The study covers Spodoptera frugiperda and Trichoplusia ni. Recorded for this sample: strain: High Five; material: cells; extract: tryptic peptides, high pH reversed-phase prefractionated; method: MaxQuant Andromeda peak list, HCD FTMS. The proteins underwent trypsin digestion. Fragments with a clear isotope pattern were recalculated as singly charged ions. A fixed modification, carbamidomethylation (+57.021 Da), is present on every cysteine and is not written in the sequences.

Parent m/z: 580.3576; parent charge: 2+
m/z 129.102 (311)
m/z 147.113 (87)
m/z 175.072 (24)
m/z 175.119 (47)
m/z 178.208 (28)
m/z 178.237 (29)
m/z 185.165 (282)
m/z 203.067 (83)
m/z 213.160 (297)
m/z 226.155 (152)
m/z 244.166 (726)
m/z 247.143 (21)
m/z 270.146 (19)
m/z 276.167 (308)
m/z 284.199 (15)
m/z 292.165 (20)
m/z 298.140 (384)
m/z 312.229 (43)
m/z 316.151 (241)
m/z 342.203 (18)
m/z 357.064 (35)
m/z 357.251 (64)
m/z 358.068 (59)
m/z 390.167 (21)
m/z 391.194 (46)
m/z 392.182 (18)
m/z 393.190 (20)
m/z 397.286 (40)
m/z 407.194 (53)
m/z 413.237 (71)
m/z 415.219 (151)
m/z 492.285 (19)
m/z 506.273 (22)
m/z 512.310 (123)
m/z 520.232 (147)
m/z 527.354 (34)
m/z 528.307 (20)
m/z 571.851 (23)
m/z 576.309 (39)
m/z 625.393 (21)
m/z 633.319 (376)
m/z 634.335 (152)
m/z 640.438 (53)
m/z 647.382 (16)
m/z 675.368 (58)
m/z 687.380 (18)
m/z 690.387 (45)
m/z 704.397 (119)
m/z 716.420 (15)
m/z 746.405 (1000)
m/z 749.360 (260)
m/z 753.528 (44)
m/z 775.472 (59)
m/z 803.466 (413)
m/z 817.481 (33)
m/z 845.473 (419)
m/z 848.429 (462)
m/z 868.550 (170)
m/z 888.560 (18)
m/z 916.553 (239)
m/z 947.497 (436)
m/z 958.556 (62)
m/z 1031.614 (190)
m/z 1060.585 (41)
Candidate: KYDIIAVIPK
P(correct): 99%
Monoisotopic mass: 1158.7012 Da; Precursor mass error: -0.5 ppm; From protein: Ribonuclease P protein subunit p30 (LOC113500773, A0A7E5WBA4); Precursor neutral mass: 1158.701 Da; Order not fixed by the main ion series: none
Ions assigned: 147.113 is y1 | 244.166 is y2 | 357.251 is y3 | 527.354 is y5 | 640.438 is y6 | 753.528 is y7 | 868.550 is y8 | 1031.614 is y9 | 292.165 is b2 | 407.194 is b3 | 704.397 is b6 | 803.466 is b7 | 916.553 is b8 | 129.102 is y1-H2O | 226.155 is y2-H2O | 390.167 is b3-NH3 | 687.380 is b6-NH3 | 775.472 is a7 | 888.560 is a8 | 571.851 is precursor-NH3(2+) | 284.199 is int. IAV | 342.203 is int. DII | 392.182 is int. YDI | 413.237 is int. DIIA